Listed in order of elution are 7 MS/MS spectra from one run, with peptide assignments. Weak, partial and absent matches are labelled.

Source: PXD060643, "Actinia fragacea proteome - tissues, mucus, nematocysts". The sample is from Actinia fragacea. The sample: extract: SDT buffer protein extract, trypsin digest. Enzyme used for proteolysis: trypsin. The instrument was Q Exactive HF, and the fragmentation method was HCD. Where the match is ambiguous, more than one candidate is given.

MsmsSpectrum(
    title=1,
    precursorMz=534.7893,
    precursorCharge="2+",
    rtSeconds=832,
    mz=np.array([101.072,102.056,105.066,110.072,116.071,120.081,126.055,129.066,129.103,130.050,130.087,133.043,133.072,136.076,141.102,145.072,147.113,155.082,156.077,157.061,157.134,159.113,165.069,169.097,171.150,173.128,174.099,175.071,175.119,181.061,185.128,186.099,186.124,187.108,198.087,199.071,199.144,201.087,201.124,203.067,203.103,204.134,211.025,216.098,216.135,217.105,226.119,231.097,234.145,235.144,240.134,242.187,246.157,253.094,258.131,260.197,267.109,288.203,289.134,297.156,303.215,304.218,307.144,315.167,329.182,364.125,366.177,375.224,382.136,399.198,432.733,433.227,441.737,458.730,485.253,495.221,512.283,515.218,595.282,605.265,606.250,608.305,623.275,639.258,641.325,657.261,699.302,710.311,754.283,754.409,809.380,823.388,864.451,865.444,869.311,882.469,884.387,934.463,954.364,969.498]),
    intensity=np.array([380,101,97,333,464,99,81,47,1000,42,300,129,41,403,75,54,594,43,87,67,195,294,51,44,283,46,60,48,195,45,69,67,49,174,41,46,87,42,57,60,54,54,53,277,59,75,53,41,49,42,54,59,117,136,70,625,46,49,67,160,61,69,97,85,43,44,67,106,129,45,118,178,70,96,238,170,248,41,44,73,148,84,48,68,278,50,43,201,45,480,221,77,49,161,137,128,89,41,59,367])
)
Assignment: not identified

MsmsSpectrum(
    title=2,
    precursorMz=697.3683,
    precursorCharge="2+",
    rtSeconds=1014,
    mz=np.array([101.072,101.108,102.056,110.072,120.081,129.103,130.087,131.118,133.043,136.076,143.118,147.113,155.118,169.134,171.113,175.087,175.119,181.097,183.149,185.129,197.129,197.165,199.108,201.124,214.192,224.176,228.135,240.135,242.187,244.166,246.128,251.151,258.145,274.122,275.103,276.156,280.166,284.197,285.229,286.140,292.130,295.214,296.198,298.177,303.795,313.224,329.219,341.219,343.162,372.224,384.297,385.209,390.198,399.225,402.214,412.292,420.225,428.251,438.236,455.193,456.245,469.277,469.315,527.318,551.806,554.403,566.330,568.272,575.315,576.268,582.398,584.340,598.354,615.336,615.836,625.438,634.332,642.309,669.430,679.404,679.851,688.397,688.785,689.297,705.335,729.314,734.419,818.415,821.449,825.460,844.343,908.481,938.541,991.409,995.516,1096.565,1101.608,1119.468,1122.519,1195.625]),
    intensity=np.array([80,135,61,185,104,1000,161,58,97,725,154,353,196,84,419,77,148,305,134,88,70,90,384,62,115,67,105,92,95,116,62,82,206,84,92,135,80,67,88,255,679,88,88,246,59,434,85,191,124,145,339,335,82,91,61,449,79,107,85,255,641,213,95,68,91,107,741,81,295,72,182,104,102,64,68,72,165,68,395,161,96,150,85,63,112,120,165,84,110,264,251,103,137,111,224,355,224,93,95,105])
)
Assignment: YQYLHIGKNEK as its M+1 isotope
Confidence: 0.99
Ions assigned:
101.07: Q immonium
101.11: K immonium
102.06: E immonium
110.07: H immonium
129.10: y1-H2O
130.09: y1-NH3
136.08: Y immonium
147.11: y1
258.15: y2-H2O
274.12: b2-H2O
275.10: b2-NH3
276.16: y2
292.13: b2
390.20: y3
455.19: b3
568.27: b4
575.32: y5
615.34: y10²⁺
615.84: y10²⁺+i
688.40: y6
705.34: b5
818.42: b6
825.46: y7
938.54: y8
1101.61: y9

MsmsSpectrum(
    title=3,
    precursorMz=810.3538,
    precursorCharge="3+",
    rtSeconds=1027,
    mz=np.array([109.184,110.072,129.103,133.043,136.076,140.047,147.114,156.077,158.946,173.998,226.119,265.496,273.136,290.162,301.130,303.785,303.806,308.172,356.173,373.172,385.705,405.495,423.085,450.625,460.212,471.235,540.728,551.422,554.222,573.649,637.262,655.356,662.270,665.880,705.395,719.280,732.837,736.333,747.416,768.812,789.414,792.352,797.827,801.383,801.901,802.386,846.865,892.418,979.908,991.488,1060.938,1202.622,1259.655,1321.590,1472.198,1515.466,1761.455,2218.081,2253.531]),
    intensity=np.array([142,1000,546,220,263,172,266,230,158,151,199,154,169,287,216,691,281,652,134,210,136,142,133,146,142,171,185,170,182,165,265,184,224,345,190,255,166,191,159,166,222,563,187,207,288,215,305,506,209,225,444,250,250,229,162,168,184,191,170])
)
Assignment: GLHYHSC(cam)DHSQDVGVVC(cam)SNEK as its M+1 isotope
Confidence: 0.90
Ions assigned:
110.07: H immonium
129.10: y1-H2O
133.04: C(cam) immonium
136.08: Y immonium
147.11: y1
290.16: b3-H2O
308.17: b3
373.17: y3-NH3
460.21: y4-NH3
471.24: b4
554.22: b9²⁺
637.26: y5
719.28: b12²⁺
736.33: y6
768.81: b13²⁺
846.87: b15²⁺
892.42: y8
991.49: y9
1060.94: y18²⁺
1321.59: y12

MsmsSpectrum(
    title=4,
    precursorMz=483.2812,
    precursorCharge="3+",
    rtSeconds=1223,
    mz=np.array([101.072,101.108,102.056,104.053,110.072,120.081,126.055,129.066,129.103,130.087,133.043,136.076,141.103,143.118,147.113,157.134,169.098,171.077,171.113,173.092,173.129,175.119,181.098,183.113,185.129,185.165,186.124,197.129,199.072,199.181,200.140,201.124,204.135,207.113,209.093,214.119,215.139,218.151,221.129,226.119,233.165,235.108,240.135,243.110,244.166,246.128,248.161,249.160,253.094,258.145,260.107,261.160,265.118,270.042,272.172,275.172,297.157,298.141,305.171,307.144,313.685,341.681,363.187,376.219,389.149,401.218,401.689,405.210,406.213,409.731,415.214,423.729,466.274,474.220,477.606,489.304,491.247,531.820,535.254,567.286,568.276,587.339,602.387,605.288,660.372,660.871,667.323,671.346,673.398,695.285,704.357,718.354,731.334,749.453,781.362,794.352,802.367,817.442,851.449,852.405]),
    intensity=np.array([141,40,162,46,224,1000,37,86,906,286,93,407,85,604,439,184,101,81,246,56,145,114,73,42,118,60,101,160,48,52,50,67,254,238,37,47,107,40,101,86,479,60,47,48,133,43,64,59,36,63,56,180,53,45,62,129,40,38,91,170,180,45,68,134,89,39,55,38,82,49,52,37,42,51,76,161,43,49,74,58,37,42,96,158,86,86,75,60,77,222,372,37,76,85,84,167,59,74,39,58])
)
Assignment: KGAEAGK(cam)FILTAGK
Confidence: 0.70
Ions assigned:
101.11: a1
102.06: E immonium
120.08: F immonium
129.10: y1-H2O
130.09: y1-NH3
147.11: y1
169.10: b2-NH3
186.12: b2
204.14: y2
240.14: b3-NH3
258.15: y3-NH3
275.17: y3
341.68: b7-NH3²⁺
376.22: y4
415.21: b8-NH3²⁺
423.73: b8²⁺
477.61: prec-NH3³⁺
489.30: y5
531.82: y10²⁺
587.34: b11²⁺
602.39: y6
660.37: y13²⁺
660.87: y13²⁺+i
749.45: y7

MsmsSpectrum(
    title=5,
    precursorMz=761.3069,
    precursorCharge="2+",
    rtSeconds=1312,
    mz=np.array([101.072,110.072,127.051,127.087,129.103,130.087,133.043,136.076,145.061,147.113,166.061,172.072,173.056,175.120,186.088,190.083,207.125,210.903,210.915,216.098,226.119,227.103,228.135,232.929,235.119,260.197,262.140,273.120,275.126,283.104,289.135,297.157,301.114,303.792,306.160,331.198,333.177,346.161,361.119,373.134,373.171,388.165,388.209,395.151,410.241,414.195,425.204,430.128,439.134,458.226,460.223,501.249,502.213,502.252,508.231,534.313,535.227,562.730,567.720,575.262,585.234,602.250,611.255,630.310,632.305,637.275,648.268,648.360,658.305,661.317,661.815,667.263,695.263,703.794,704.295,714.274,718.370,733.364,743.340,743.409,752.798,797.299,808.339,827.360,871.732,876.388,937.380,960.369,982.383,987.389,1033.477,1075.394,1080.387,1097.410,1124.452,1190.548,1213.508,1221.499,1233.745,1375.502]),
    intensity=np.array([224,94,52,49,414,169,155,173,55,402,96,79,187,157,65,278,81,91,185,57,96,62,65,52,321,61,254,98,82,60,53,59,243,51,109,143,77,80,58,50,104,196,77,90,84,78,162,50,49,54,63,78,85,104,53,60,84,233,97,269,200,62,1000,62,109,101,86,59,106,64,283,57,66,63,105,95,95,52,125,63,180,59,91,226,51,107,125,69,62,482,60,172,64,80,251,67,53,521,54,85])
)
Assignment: N(deam)GQPHC(cam)LEC(cam)YDK
Confidence: 0.98
Ions assigned:
101.07: Q immonium
110.07: H immonium
129.10: y1-H2O
130.09: y1-NH3
133.04: C(cam) immonium
136.08: Y immonium
145.06: a2
147.11: y1
173.06: b2
186.09: int(GQ)
207.13: int(PH-CO)
226.12: int(QP)
235.12: int(PH)
262.14: y2
273.12: a3
283.10: b3-H2O
301.11: b3
395.15: int(PHC(cam))
425.20: y3
508.23: int(PHC(cam)L)
535.23: b5
562.73: y8²⁺
585.23: y4
602.25: y9-H2O²⁺
611.26: y9²⁺
637.28: int(PHC(cam)LE)
667.26: a6
695.26: b6
703.79: y11²⁺
704.30: y11²⁺+i
714.27: y5
752.80: prec-NH3²⁺
808.34: b7
827.36: y6
937.38: b8
987.39: y7
1080.39: b9-NH3
1097.41: b9
1124.45: y8
1221.50: y9
1375.50: b11

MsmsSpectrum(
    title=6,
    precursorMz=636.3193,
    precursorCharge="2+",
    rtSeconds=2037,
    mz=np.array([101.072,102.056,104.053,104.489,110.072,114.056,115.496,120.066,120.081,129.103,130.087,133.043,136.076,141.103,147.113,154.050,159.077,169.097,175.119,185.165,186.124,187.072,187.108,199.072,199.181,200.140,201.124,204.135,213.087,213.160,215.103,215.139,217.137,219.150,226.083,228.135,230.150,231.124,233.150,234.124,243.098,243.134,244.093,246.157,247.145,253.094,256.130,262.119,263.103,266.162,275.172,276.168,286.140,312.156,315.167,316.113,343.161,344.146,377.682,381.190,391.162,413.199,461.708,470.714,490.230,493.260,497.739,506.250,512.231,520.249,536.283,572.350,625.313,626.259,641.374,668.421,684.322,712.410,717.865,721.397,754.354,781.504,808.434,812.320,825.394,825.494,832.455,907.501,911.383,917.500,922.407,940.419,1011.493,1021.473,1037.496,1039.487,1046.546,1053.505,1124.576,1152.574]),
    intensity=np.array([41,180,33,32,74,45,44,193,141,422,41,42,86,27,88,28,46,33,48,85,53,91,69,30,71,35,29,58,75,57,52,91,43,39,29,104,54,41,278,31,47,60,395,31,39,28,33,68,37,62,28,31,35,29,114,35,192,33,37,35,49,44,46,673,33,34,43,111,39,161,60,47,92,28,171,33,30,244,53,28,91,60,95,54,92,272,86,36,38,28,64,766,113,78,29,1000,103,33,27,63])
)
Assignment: KHDMLEADVIT
Confidence: 0.99
Ions assigned:
102.06: y1-H2O
104.05: M immonium
110.07: H immonium
120.07: y1
159.08: int(AD-CO)
185.17: int(VI-CO)
187.07: int(AD)
187.11: int(DV-CO)
213.16: int(VI)
215.10: int(DV)
215.14: y2-H2O
233.15: y2
243.13: int(LE)
253.09: int(HD)
266.16: b2
286.14: int(ADV)
316.11: int(EAD)
377.68: b6²⁺
381.19: b3
413.20: b7²⁺
461.71: b8-H2O²⁺
470.71: b8²⁺
512.23: b4
520.25: b9²⁺
625.31: b5
754.35: b6
825.39: b7
922.41: b8-H2O
940.42: b8
1011.49: a9
1021.47: b9-H2O
1039.49: b9
1124.58: a10
1152.57: b10

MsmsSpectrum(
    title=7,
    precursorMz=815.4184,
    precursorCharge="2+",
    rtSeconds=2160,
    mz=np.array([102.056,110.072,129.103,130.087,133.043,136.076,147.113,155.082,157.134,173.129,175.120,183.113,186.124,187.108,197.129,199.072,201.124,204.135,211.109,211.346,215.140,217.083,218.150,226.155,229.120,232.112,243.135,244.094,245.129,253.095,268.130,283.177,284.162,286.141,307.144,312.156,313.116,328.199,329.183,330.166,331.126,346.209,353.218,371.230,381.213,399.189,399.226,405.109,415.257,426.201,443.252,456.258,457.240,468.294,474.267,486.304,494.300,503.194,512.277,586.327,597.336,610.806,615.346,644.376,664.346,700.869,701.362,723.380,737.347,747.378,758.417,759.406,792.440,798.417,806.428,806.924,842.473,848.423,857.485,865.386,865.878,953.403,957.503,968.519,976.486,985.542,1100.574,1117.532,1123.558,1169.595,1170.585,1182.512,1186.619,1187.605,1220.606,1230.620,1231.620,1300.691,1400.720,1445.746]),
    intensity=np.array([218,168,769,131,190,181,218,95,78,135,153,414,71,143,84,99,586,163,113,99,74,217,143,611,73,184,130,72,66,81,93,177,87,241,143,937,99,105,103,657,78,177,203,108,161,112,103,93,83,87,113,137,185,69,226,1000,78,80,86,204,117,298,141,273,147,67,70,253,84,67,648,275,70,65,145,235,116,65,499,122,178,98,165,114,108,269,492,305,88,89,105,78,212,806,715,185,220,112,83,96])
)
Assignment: EVGLLC(cam)DNIEPGKGK as its M+1 isotope
Confidence: 0.99
Ions assigned:
102.06: a1
129.10: y1-H2O
130.09: y1-NH3
133.04: C(cam) immonium
147.11: y1
186.12: y2-H2O
187.11: y2-NH3
201.12: a2
204.14: y2
211.11: b2-H2O
229.12: b2
268.13: b3-H2O
283.18: int(PGK)
286.14: b3
371.23: a4
381.21: b4-H2O
399.23: b4
486.30: y5
494.30: b5-H2O
503.19: int(LC(cam)DN)
597.34: y6-H2O
615.35: y6
700.87: y13²⁺
842.47: y8
957.50: y9
1117.53: y10
1230.62: y11
1231.62: y11+i
1400.72: y13